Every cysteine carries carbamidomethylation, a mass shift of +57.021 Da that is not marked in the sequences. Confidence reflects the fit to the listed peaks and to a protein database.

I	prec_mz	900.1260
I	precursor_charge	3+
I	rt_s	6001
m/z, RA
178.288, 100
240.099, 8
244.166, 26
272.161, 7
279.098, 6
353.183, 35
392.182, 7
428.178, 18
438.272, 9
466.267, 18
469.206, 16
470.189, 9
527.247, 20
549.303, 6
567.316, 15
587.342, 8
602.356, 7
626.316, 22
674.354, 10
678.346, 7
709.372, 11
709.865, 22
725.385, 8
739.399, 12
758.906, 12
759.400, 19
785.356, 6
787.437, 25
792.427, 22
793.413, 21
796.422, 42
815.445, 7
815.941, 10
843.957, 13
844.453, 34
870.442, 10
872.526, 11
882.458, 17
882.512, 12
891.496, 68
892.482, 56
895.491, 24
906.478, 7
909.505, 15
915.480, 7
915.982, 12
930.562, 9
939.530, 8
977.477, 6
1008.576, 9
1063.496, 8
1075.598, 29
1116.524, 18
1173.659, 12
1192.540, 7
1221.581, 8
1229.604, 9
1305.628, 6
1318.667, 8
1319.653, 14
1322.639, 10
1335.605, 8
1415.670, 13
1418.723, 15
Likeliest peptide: no reliable match

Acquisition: The sample derives from Escherichia coli. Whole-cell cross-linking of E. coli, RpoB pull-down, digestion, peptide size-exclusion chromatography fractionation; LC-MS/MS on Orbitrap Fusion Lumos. Sample details: fraction: peptide SEC fraction 6. The enzyme used for digestion was trypsin. Fragmentation was carried out by HCD, with Orbitrap Fusion Lumos as the instrument.